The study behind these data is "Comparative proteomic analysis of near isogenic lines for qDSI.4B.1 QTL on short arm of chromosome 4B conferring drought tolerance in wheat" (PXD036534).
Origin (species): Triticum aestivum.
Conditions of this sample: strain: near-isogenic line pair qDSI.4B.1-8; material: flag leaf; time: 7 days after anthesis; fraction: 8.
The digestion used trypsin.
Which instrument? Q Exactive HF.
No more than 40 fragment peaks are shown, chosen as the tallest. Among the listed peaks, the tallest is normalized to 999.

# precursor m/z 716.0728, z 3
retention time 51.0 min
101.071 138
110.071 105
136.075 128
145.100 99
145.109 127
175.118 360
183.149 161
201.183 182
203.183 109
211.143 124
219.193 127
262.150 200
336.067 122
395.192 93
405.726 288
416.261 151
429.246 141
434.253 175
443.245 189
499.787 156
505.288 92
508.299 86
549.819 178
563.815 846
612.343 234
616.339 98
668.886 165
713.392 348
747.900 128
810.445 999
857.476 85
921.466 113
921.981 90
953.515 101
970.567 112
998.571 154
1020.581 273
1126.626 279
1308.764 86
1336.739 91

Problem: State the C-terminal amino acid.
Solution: Arginine, written R.

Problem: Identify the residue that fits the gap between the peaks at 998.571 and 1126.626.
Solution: gap=128.055; residue=glutamine (Q); residue mass=128.059

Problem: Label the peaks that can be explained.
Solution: 175.118 -> y1 +R, 416.261 -> y4 +AAV, 616.339 -> y6 +AE, 713.392 -> y7 +P, 810.445 -> y8 +P, 405.726 -> y8^2, 1020.581 -> y10 +PL, 443.245 -> b4^2, 998.571 -> b5 +L, 499.787 -> b5^2, 1126.626 -> b6 +Q, 563.815 -> b6^2, 612.343 -> b7^2 +P, 668.886 -> b8^2 +L, 183.149 -> internal-PL-CO, 211.143 -> internal-PL, 395.192 -> internal-PPAE, 101.071 -> imm(Q), 136.075 -> imm(Y)

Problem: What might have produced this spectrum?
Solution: [iTRAQ8plex]-NRFYLQPLPPAEAAVR
P(correct): 0.99

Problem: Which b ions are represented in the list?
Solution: b4, b5, b6, b7 and b8.